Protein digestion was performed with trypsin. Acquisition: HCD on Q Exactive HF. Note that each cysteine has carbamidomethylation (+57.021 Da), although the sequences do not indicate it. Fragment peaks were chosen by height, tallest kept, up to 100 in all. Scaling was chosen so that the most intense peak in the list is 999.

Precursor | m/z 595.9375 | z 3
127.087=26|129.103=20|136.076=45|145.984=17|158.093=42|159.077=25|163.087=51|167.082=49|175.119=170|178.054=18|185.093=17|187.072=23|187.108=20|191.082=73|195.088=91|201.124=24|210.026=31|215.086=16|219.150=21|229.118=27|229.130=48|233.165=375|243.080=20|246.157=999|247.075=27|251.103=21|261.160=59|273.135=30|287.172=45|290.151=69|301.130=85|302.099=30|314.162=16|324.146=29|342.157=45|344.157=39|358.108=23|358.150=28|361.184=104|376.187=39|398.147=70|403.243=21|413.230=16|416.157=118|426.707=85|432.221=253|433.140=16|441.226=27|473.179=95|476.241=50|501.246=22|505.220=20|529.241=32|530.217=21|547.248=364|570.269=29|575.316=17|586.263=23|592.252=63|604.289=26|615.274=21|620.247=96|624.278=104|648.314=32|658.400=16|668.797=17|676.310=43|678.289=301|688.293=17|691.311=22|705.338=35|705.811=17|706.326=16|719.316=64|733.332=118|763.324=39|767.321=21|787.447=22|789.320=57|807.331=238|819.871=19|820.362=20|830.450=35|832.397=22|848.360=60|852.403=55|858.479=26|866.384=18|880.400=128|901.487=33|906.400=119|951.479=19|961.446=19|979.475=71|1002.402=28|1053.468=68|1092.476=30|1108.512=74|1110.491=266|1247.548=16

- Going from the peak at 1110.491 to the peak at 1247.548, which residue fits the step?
  They sit 137.057 apart, and that matches histidine (H) (residue mass 137.059).

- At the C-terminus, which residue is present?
  That is arginine (R).

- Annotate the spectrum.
  immonium Y: 136.076
y1-17: 158.093
int(DA-28): 159.077
y1: 175.119
int(DA): 187.072
int(HG): 195.088
int(LD-28): 201.124
int(LD): 229.118
y2-17: 229.130
a2: 233.165
y2: 246.157
int(MD): 247.075
b2: 261.160
int(YH-28): 273.135
int(YH): 301.130
int(DAD): 302.099
int(HGF): 342.157
y3-17: 344.157
int(YHG): 358.150
y3: 361.184
b3: 376.187
int(DYH): 416.157
y4: 432.221
int(MDAD): 433.140
int(HGFV): 441.226
int(DYHG): 473.179
int(YHGF): 505.220
y5-18: 529.241
y5-17: 530.217
y5: 547.248
y11-18^2+: 615.274
y11^2+: 624.278
a5: 648.314
b5: 676.310
y6: 678.289
a6: 705.338
y12^2+: 705.811
b6: 733.332
y13^2+: 763.324
y7-18: 789.320
y7: 807.331
y14^2+: 819.871
a7: 852.403
b7: 880.400
y8: 906.400
a8: 951.479
b8: 979.475
y9: 1053.468
y10-18: 1092.476
b9: 1108.512
y10: 1110.491
y11: 1247.548

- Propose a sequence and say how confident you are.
  FLDYHGFVEMDADAR
Conf.: high, 99%
Close rivals: none found

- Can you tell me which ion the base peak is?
  mz=246.157; ion=y2; description=the last 2 residues (AR), charge 1+

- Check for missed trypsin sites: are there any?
  None present.

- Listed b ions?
  b2, b3, b5, b6, b7, b8 and b9.